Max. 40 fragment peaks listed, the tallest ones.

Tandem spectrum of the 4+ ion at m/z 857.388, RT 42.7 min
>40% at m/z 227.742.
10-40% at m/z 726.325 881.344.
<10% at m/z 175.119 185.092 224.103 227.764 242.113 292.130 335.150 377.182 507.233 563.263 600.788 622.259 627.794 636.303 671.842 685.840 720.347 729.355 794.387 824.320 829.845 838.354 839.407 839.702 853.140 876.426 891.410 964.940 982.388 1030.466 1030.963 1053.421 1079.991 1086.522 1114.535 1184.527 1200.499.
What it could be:
* QSFTGHISDINAVSFFPSGYAFATGSDDATC(+57.02)R	90%
Modifications: carbamidomethylation on C31; Elemental formula: C150H216N40O51S; Theoretical neutral mass: 3425.5259 Da; Bond coverage: 15 of 31; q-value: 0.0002; Measured neutral mass: 3425.523 Da
Peaks accounted for:
ion	m/z
y1	175.12
internal-PS	185.09
internal-PSG-H2O	224.10
internal-PSG	242.11
internal-GYA	292.13
y2	335.15
b7-H2O++	377.18
y4	507.23
b11++	600.79
y5	622.26
b12-NH3++	627.79
b12++	636.30
b13++	685.84
b14-H2O++	720.35
b14++	729.36
b15-NH3++	794.39
y7	824.32
y16-NH3++	829.85
y16++	838.35
precursor-NH3++++	853.14
b16++	876.43
y8	881.34
y9	982.39
y10	1053.42
b10	1086.52
y11	1200.50

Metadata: Enzyme: trypsin. The method of fragmentation was HCD.